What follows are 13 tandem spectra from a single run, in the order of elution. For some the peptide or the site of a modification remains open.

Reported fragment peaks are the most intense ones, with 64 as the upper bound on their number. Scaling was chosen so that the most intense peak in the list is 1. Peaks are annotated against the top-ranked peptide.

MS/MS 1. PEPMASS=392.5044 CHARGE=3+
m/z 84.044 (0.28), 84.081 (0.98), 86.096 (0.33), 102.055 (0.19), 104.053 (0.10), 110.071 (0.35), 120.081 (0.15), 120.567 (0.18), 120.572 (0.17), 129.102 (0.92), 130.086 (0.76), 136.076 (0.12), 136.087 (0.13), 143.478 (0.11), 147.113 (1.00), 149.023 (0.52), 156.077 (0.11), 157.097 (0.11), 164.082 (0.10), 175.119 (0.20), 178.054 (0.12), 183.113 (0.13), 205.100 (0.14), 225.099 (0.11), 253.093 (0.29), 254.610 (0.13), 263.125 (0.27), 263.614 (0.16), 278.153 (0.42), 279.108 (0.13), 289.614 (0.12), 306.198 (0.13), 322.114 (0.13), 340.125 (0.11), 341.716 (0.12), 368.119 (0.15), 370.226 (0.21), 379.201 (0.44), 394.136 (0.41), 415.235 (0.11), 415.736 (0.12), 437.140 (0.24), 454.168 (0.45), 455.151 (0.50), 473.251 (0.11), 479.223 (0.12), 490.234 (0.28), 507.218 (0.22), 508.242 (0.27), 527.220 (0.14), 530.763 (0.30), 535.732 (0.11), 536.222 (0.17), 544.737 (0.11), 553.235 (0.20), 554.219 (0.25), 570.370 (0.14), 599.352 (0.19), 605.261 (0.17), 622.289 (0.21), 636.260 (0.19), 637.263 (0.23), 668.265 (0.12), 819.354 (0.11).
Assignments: 147.113 -> y1+ +K, 278.153 -> y2+ +M, 379.201 -> y3+ +T, 508.242 -> y4+ +E, 622.289 -> y5+ +N, 544.737 -> y9++, 340.125 -> b3+ +SN(deam)H, 455.151 -> b4+ +D, 554.219 -> b5+ +V, 668.265 -> b6+ +N, 129.102 -> y1-H2O+, 130.086 -> y1-NH3+, 490.234 -> y4-H2O+, 605.261 -> y5-NH3+, 819.354 -> y7-NH3+, 535.732 -> y9-H2O++, 536.222 -> y9-NH3++, 322.114 -> b3-H2O+, 437.140 -> b4-H2O+, 368.119 -> int(N(deam)HD), 84.044 -> immonium E-H2O, 84.081 -> immonium K-NH3, 102.055 -> immonium E, 104.053 -> immonium M, 110.071 -> immonium H
Proposed peptides: {"SN(deam)HDVNETMK": 0.98}
Formula: C46H74N14O20S
Intensity explained: 54%
Backbone bonds with an ion: 8 of 9
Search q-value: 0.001

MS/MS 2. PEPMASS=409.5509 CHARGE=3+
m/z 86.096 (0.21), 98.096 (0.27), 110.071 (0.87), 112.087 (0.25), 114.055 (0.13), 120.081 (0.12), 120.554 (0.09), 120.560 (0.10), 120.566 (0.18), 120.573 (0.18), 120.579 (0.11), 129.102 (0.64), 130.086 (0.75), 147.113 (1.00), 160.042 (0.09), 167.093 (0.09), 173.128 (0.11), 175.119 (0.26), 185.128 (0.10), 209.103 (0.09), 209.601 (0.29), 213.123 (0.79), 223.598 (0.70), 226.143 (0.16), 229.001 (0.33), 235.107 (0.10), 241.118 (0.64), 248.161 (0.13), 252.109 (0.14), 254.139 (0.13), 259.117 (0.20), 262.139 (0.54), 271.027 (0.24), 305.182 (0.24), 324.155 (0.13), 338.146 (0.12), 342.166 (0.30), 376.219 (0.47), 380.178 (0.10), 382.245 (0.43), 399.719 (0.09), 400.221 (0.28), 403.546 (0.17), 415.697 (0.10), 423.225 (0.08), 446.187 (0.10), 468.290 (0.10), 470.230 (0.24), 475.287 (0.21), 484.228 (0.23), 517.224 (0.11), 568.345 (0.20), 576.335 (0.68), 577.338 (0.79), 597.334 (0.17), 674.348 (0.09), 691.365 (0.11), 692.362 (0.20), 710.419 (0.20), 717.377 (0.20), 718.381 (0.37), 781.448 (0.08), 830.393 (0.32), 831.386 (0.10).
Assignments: 147.113 -> y1+ +K, 468.290 -> y4+ +AHL, 597.334 -> y5+ +E, 710.419 -> y6+ +L, 781.448 -> y7+ +A, 252.109 -> b2+ +HN, 446.187 -> b3+ +H(cam), 223.598 -> b3++, 517.224 -> b4+ +A, 259.117 -> b4++, 380.178 -> b6++ +LE, 830.393 -> b7+ +A, 415.697 -> b7++, 484.228 -> b8++ +H, 129.102 -> y1-H2O+, 130.086 -> y1-NH3+, 403.546 -> parent-H2O+++, 338.146 -> int(EAH), 86.096 -> immonium L/I, 110.071 -> immonium H
Proposed peptides: {"HNH(cam)ALEAHLK": 0.70}

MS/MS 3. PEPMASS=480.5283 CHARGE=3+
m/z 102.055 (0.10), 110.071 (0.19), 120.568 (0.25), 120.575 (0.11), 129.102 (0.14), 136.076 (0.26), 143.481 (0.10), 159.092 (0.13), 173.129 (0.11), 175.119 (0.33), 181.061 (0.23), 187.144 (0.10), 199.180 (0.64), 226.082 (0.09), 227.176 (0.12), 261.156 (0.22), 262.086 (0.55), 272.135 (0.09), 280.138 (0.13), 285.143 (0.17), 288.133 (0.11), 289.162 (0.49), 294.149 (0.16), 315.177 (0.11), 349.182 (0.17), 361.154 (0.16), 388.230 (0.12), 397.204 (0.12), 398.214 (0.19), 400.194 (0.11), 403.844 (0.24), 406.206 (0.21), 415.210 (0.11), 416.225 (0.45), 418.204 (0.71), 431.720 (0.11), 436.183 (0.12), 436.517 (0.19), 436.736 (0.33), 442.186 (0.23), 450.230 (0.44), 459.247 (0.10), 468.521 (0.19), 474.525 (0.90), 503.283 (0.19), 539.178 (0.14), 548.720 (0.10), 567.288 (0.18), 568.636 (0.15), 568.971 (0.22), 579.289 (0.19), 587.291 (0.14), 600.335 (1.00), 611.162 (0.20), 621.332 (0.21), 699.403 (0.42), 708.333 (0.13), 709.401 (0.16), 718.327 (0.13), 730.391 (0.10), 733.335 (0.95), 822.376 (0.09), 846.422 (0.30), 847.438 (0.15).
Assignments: 175.119 -> y1+ +R, 349.182 -> y3+ +SS, 450.230 -> y4+ +T, 587.291 -> y5+ +H, 294.149 -> y5++, 415.210 -> y7++ +EI, 548.720 -> y9++ +ND(ca), 403.844 -> y10+++ +I, 442.186 -> y11+++ +D, 611.162 -> b5+, 285.143 -> y5-H2O++, 406.206 -> y7-H2O++, 474.525 -> parent-H2O+++, 102.055 -> immonium E, 110.071 -> immonium H
Proposed peptides: {"DDINDEIHTSSR plus a calcium ion in place of two protons (+37.947 Da), site not determined": 0.90}

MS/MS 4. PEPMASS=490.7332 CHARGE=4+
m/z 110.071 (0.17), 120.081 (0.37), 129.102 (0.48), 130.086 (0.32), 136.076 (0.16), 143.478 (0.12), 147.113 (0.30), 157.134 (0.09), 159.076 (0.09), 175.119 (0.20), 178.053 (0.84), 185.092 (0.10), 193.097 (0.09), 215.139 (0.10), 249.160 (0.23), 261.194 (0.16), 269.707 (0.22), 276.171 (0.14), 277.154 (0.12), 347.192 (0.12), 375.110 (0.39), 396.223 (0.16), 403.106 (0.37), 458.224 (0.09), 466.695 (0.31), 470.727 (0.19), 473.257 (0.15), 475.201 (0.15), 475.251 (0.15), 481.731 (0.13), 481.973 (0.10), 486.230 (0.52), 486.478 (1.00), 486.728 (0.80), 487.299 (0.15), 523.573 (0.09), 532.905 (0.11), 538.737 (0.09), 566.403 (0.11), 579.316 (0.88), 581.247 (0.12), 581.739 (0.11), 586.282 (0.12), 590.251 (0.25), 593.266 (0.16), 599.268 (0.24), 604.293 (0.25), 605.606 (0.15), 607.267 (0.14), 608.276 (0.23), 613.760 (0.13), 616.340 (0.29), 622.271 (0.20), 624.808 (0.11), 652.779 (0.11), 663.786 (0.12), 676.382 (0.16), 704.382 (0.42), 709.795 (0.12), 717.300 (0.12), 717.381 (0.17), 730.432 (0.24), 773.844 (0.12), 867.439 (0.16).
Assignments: no assignments
Proposed peptides: not identified

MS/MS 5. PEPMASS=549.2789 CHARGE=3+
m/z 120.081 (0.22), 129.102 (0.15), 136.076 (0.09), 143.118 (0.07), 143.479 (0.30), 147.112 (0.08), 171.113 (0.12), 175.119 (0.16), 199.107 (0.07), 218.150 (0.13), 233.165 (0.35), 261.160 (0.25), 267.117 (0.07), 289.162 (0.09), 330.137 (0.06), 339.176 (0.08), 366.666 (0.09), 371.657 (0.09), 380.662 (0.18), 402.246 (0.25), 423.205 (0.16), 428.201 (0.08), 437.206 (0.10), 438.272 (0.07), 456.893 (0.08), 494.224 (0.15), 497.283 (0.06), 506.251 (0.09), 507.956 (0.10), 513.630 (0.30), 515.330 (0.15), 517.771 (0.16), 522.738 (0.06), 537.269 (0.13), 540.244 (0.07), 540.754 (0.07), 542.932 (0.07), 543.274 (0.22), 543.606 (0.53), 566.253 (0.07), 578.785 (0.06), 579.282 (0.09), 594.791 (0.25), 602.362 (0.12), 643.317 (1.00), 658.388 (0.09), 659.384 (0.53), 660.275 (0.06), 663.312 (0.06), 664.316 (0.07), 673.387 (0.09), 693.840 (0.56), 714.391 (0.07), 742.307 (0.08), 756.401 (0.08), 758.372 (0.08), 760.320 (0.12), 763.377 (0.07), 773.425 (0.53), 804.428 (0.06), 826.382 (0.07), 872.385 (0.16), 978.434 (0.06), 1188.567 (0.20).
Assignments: 175.119 -> y1+ +R, 289.162 -> y2+ +N, 402.246 -> y3+ +L, 515.330 -> y4+ +I, 602.362 -> y5+ +S, 659.384 -> y6+ +G, 773.425 -> y7+ +N, 330.137 -> b4++, 760.320 -> b5+ +T, 380.662 -> b5++, 437.206 -> b6++ +L, 494.224 -> b7++ +N, 522.738 -> b8++ +G, 566.253 -> b9++ +S, 756.401 -> y7-NH3+, 742.307 -> b5-H2O+, 371.657 -> b5-H2O++, 428.201 -> b6-H2O++, 543.274 -> parent-H2O+++, 543.606 -> parent-NH3+++, 136.076 -> immonium Y
Proposed peptides: {"(ac)-HRYC(cam)TLNGSILNR": 0.65}

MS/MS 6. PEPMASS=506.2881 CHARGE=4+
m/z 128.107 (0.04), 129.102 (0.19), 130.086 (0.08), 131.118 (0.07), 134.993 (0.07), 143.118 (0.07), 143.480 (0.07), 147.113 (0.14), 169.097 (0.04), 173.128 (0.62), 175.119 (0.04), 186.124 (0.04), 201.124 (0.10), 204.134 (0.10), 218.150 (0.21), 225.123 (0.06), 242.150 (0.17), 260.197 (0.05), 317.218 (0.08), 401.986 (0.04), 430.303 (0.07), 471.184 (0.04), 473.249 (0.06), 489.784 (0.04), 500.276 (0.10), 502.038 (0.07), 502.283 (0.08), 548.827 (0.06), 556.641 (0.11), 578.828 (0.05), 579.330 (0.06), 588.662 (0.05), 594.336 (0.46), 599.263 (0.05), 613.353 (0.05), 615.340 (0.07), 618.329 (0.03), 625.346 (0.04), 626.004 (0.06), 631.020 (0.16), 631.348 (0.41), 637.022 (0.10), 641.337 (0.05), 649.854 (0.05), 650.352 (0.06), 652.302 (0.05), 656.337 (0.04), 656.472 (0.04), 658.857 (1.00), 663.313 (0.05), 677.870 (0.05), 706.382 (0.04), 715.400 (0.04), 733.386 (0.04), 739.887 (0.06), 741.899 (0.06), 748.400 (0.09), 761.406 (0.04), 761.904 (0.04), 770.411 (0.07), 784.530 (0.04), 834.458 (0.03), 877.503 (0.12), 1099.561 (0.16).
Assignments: 147.113 -> y1+ +K, 260.197 -> y2+ +I, 548.827 -> y10++, 613.353 -> y11++ +E, 677.870 -> y12++ +E, 741.899 -> y13++ +Q, 834.458 -> y14++ +K(cam), 556.641 -> y14+++, 594.336 -> y15+++ +L, 637.022 -> y16+++ +Q, 242.150 -> b2+ +LQ, 748.400 -> b12++, 129.102 -> y1-H2O+, 130.086 -> y1-NH3+, 733.386 -> y13-NH3++, 225.123 -> b2-NH3+, 625.346 -> b10-NH3++, 739.887 -> b12-NH3++, 502.038 -> parent-NH3++++
Proposed peptides: {"LQLK(cam)QEEIRADNGPIIK": 0.55, "LQLKQE(cam)EIRADNGPIIK": 0.15}
Too few site-determining ions to place the modification firmly.

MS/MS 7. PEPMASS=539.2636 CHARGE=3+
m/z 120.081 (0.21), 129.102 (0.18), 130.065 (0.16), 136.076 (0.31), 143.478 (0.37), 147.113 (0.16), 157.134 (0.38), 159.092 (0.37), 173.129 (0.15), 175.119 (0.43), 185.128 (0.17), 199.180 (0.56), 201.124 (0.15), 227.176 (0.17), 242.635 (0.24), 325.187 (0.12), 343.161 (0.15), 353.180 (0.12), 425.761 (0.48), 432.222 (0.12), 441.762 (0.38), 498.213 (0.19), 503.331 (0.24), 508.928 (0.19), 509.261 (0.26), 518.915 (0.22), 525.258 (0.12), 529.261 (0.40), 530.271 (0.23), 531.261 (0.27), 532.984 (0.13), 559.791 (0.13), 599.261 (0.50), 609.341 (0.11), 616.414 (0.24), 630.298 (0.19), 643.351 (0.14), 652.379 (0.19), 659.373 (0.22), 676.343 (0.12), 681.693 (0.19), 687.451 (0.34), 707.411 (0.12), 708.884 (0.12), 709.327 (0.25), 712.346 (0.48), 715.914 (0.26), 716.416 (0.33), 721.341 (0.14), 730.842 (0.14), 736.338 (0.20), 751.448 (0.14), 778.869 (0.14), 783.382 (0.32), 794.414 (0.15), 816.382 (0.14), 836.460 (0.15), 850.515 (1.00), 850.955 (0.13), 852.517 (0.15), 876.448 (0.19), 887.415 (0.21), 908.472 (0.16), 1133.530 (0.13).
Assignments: 175.119 -> y1+ +R, 498.213 -> y3+ +YC(cam), 599.261 -> y4+ +T, 712.346 -> y5+ +L, 783.382 -> y6+ +A, 242.635 -> b3++ +(ac)-RRE, 559.791 -> b8++, 721.341 -> b10++ +YC(cam), 630.298 -> b4-NH3+, 816.382 -> b5-NH3+, 887.415 -> b6-NH3+, 136.076 -> immonium Y, 159.092 -> immonium W
Proposed peptides: {"(ac)-RREYWALTYC(cam)R": 0.75}

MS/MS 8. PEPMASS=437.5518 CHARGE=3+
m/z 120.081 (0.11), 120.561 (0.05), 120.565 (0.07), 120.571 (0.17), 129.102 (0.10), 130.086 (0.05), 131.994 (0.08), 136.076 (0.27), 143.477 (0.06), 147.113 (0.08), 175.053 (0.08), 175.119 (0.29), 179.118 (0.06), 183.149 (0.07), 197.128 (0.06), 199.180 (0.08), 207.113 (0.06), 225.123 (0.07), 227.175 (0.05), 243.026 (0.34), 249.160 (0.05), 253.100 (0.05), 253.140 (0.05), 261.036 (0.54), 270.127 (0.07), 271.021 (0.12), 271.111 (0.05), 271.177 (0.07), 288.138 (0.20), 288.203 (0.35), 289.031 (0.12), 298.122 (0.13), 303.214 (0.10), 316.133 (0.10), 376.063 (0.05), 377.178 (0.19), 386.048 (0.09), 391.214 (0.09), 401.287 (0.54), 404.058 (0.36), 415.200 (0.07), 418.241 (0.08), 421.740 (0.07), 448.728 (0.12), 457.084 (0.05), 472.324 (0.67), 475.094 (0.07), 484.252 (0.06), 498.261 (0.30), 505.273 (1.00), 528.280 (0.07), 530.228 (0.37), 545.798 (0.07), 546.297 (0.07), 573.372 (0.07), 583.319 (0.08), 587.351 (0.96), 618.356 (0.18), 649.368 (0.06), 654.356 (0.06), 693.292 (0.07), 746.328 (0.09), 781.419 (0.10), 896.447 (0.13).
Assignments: 147.113 -> y1+ +K, 303.214 -> y2+ +R, 418.241 -> y3+ +D, 505.273 -> y4+ +S, 253.140 -> y4++, 618.356 -> y5+ +I, 781.419 -> y6+ +Y, 391.214 -> y6++, 896.447 -> y7+ +D, 448.728 -> y7++, 498.261 -> y8++ +V, 316.133 -> b2+ +(ac)-C(cam)L, 415.200 -> b3+ +V, 530.228 -> b4+ +D, 693.292 -> b5+ +Y, 129.102 -> y1-H2O+, 130.086 -> y1-NH3+, 545.798 -> y9-H2O++, 298.122 -> b2-H2O+, 175.053 -> a1+, 288.138 -> a2+, 136.076 -> immonium Y, 546.297 -> y9-H2O++ M+1
Proposed peptides: {"(ac)-C(cam)LVDYISDRK": 0.85}
Formula: C56H91N15O19S
Intensity explained: 37%
Backbone bonds with an ion: 8 of 9
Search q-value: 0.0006

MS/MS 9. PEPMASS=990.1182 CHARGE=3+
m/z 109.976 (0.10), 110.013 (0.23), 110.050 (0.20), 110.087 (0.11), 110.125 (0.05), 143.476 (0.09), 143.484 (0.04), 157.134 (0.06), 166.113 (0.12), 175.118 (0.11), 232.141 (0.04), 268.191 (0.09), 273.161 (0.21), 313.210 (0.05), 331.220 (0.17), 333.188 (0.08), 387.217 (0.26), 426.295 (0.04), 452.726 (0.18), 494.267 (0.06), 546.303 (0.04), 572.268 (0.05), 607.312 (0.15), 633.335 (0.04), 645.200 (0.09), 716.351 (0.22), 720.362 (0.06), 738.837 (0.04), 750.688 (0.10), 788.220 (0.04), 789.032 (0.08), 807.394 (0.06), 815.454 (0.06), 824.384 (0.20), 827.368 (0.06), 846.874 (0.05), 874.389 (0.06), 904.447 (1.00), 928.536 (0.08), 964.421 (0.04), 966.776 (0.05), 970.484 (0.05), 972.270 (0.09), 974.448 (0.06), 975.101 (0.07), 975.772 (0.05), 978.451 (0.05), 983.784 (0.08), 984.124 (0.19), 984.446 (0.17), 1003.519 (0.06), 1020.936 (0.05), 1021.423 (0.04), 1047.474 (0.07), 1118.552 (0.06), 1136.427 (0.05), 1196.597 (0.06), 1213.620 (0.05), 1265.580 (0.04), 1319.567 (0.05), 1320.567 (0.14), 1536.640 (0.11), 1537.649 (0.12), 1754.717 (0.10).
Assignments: 175.118 -> y1+ +R, 331.220 -> y2+ +R, 166.113 -> y2++, 273.161 -> y4++ +VD, 387.217 -> y6++ +LD, 494.267 -> y8++ +VD, 1213.620 -> y10+ +PE, 607.312 -> y10++, 716.351 -> y12++ +SM, 824.384 -> y14++ +TD, 1047.474 -> y18++, 874.389 -> b8+, 1320.567 -> b12+, 1536.640 -> b14+ +TD, 1754.717 -> b16+ +SM, 313.210 -> y2-H2O+, 1196.597 -> y10-NH3+, 157.134 -> a2+, 983.784 -> parent-H2O+++, 984.124 -> parent-H2O+++ M+1, 1537.649 -> b14+ M+1
Proposed peptides: {"ALTSDDDRPYADTDSMPEVDLDVDRR via the M+1 peak": 0.90}
Formula: C121H191N35O50S
Intensity explained: 39%
Backbone bonds with an ion: 9 of 25
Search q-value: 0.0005

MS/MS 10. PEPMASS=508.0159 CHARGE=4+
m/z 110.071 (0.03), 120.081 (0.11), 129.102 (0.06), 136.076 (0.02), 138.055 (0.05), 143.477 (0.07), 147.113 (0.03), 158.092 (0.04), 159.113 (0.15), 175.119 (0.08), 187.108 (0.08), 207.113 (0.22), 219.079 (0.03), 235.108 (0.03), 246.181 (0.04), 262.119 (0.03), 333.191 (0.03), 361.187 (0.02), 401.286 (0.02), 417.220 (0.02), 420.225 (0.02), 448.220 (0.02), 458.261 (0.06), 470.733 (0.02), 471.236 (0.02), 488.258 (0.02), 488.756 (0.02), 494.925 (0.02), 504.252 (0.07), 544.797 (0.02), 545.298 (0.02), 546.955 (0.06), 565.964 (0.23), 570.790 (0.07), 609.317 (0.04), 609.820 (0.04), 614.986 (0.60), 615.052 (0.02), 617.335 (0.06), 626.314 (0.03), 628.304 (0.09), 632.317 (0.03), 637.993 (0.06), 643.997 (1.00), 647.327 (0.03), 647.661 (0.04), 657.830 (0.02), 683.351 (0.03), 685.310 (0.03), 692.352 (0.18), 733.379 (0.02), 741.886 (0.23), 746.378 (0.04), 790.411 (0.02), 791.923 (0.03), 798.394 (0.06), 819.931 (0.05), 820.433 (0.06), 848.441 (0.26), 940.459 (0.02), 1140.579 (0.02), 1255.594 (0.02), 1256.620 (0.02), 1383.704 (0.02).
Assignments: 175.119 -> y1+ +R, 417.220 -> y4+ +GGQ, 504.252 -> y5+ +S, 617.335 -> y6+ +L, 746.378 -> y7+ +E, 940.459 -> y8+ +H(cam), 470.733 -> y8++, 1140.579 -> y10+ +SL, 570.790 -> y10++, 1255.594 -> y11+ +D, 628.304 -> y11++, 1383.704 -> y12+ +K, 692.352 -> y12++, 741.886 -> y13++ +V, 494.925 -> y13+++, 819.931 -> y15++ +GV, 546.955 -> y15+++, 848.441 -> y16++ +G, 565.964 -> y16+++, 614.986 -> y17+++ +F, 643.997 -> y18+++ +S, 187.108 -> b2+ +VS, 448.220 -> b5+ +FGG, 488.756 -> b10++, 545.298 -> b11++ +L, 158.092 -> y1-NH3+, 683.351 -> y12-H2O++, 733.379 -> y13-NH3++, 159.113 -> a2+, 420.225 -> a5+, 207.113 -> int(SF-CO), 235.108 -> int(SF), 262.119 -> int(FGG), 361.187 -> int(FGGV), 110.071 -> immonium H, 120.081 -> immonium F, 820.433 -> y15++ M+1
Proposed peptides: {"VSFGGVVKDSLH(cam)ELSGGQR": 0.75}

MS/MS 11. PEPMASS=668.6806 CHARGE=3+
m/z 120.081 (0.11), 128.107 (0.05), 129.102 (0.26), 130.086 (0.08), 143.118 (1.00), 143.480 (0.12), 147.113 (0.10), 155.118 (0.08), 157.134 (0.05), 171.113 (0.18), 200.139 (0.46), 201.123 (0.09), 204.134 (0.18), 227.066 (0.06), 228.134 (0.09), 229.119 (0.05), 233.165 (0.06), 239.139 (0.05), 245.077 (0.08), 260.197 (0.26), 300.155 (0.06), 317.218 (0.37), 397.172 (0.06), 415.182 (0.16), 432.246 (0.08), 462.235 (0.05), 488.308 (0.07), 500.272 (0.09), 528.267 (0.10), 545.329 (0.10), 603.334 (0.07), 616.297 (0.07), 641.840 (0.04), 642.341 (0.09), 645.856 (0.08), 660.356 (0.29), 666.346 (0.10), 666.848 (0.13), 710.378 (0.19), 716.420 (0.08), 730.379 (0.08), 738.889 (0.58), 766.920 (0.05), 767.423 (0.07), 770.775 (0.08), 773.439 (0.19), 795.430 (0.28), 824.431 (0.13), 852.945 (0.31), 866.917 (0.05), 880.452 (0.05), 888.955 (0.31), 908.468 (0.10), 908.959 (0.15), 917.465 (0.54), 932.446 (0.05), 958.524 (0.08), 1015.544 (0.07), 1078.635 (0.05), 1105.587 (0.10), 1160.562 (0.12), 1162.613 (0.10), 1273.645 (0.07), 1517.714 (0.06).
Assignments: 147.113 -> y1+ +K, 260.197 -> y2+ +L, 432.246 -> y3+ +D(cam), 545.329 -> y4+ +L, 660.356 -> y5+ +D, 773.439 -> y6+ +L, 1015.544 -> y8+ +NQ, 1162.613 -> y9+ +F, 645.856 -> y10++ +K, 710.378 -> y11++ +E, 738.889 -> y12++ +G, 795.430 -> y13++ +L, 852.945 -> y14++ +D, 917.465 -> y15++ +E, 171.113 -> b2+ +GI, 300.155 -> b3+ +E, 415.182 -> b4+ +D, 528.267 -> b5+ +L, 616.297 -> b11++, 129.102 -> y1-H2O+, 130.086 -> y1-NH3+, 642.341 -> y5-H2O+, 730.379 -> y12-NH3++, 908.468 -> y15-H2O++, 908.959 -> y15-NH3++, 397.172 -> b4-H2O+, 143.118 -> a2+, 500.272 -> a5+, 201.123 -> int(DL-CO), 227.066 -> int(ED-H2O), 229.119 -> int(DL), 245.077 -> int(ED), 462.235 -> int(GEKF), 120.081 -> immonium F
Proposed peptides: {"GIEDLGEKFNQLDLD(cam)LK": 0.65}

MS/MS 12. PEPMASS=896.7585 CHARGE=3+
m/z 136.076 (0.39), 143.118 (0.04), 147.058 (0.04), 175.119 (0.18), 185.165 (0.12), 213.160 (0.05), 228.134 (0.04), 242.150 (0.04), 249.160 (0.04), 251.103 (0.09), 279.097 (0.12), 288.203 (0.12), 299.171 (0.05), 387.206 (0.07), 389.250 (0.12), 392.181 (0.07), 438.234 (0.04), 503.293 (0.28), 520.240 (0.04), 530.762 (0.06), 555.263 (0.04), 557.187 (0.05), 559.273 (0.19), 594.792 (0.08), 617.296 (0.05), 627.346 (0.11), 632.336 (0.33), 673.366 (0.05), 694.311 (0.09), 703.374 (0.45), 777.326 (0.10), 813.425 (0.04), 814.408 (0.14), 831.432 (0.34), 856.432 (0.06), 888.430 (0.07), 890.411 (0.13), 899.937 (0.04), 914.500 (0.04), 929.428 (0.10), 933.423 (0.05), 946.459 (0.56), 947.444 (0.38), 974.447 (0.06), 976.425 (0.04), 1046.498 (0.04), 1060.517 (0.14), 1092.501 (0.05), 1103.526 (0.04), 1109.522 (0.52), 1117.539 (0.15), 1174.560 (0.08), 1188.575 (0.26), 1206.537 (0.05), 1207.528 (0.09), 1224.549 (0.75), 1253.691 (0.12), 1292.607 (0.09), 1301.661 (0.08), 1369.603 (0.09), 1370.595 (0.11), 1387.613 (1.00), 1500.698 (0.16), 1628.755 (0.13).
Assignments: 175.119 -> y1+ +R, 288.203 -> y2+ +L, 389.250 -> y3+ +T, 503.293 -> y4+ +N, 632.336 -> y5+ +E, 703.374 -> y6+ +A, 831.432 -> y7+ +Q, 946.459 -> y8+ +D, 1109.522 -> y9+ +Y, 555.263 -> y9++, 1224.549 -> y10+ +D, 1387.613 -> y11+ +Y, 694.311 -> y11++, 1500.698 -> y12+ +I, 1628.755 -> y14+ +GA, 899.937 -> y16++ +GI, 213.160 -> b2+ +VL, 387.206 -> b3+ +C(pam), 617.296 -> b5+ +TE, 777.326 -> b6+ +C(cam), 890.411 -> b7+ +I, 1060.517 -> b9+ +GI, 1117.539 -> b10+ +G, 1188.575 -> b11+ +A, 1301.661 -> b12+ +I, 813.425 -> y7-H2O+, 814.408 -> y7-NH3+, 1092.501 -> y9-NH3+, 1206.537 -> y10-H2O+, 1207.528 -> y10-NH3+, 1369.603 -> y11-H2O+, 1370.595 -> y11-NH3+, 929.428 -> b8-H2O+, 185.165 -> a2+, 228.134 -> int(GIG), 242.150 -> int(IGA), 251.103 -> int(YD-CO), 279.097 -> int(YD), 299.171 -> int(GIGA), 392.181 -> int(IYD), 557.187 -> int(YDYD), 136.076 -> immonium Y
Proposed peptides: {"VLC(pam)TEC(cam)IGIGAIYDYDQAENTLR": 0.90}
Formula: C115H182N30O40S2
Intensity explained: 81%
Backbone bonds with an ion: 19 of 22
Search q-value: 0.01

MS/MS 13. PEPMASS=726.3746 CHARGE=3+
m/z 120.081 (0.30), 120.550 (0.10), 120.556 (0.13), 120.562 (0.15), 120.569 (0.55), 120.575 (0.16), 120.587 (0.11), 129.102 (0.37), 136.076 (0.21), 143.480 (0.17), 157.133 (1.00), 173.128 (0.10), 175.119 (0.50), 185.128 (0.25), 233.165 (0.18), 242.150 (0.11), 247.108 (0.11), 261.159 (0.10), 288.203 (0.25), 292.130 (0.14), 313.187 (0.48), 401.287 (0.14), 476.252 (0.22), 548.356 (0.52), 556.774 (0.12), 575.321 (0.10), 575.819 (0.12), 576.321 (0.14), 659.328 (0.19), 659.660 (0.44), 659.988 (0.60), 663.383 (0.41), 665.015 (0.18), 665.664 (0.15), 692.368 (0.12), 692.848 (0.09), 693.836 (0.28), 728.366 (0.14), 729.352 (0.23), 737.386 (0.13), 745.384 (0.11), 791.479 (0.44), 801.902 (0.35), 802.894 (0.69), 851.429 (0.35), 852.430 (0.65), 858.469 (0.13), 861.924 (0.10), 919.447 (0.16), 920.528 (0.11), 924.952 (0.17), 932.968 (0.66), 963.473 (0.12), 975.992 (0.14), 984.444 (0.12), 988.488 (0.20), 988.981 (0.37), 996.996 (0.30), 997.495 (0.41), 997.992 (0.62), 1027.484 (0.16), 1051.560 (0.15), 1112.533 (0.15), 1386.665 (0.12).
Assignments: 175.119 -> y1+ +R, 288.203 -> y2+ +L, 401.287 -> y3+ +L, 548.356 -> y4+ +F, 663.383 -> y5+ +D, 791.479 -> y6+ +K, 920.528 -> y7+ +E, 1051.560 -> y8+ +M, 575.819 -> y9++ +V, 692.848 -> y11++ +PD(na), 728.366 -> y12++ +A, 801.902 -> y13++ +F, 851.429 -> y14++ +V, 932.968 -> y15++ +Y, 996.996 -> y16++ +Q, 185.128 -> b2+ +AI, 313.187 -> b3+ +Q, 476.252 -> b4+ +Y, 575.321 -> b5+ +V, 1027.484 -> b9+, 988.488 -> y16-NH3++, 157.133 -> a2+, 233.165 -> int(FL-CO), 242.150 -> int(IQ), 261.159 -> int(FL), 292.130 -> int(QY), 120.081 -> immonium F, 136.076 -> immonium Y, 576.321 -> y9++ M+1, 988.981 -> y16-NH3++ M+1, 997.495 -> y16++ M+1, 997.992 -> y16++ M+2
Proposed peptides: {"AIQYVFAPDVMEKDFLLR, carrying a sodium ion in place of a proton (+21.982 Da) at an undetermined site": 0.90}

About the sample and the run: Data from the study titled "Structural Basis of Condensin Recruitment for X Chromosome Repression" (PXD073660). Taxonomy: Caenorhabditis elegans. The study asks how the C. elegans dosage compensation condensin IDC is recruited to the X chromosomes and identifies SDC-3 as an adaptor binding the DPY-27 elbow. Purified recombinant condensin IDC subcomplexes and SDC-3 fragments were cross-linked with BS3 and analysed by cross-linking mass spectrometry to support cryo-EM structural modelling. The sample: treatment: BS3 cross-linking; dose: 0.5 mM BS3; extract: in-gel trypsin digest of cross-linked bands. The digestion used trypsin. Recorded on Orbitrap Ascend.